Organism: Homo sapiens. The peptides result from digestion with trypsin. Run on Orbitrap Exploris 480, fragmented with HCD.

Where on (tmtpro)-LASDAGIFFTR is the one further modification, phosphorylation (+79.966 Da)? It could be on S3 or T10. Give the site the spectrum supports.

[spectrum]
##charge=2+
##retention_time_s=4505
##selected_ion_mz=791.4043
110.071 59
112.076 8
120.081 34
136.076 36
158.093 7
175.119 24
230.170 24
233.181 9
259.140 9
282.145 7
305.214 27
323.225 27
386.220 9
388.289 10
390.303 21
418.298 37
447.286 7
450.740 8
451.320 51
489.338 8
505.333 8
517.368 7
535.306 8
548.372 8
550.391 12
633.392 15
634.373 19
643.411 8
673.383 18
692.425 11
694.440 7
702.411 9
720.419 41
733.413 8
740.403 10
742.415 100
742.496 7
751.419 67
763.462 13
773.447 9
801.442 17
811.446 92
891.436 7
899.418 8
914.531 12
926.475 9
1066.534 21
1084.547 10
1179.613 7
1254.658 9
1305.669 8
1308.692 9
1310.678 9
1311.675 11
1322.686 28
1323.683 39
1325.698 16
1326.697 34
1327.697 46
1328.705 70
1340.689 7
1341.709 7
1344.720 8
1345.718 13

The modified site is S3, giving (tmtpro)-LAS(ph)DAGIFFTR. With the modification on S3 there is a fit to y6 at 740.403, y7 at 811.446 and y8 at 926.475; with it on T10 there is not.

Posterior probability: 0.99
Peak labels:
* 175.12 = y1 +R
* 740.40 = y6
* 811.45 = y7 +A
* 926.48 = y8 +D
* 418.30 = b1 +(tmtpro)-L
* 489.34 = b2 +A
* 899.42 = b6
* 158.09 = y1-NH3
* 259.14 = y2-NH3
* 1066.53 = y10-H3PO4
* 673.38 = b4-H3PO4
* 801.44 = b6-H3PO4
* 914.53 = b7-H3PO4
* 390.30 = a1
* 742.42 = precursor-H3PO4++
* 120.08 = immonium F
* 305.21 = cleaved tag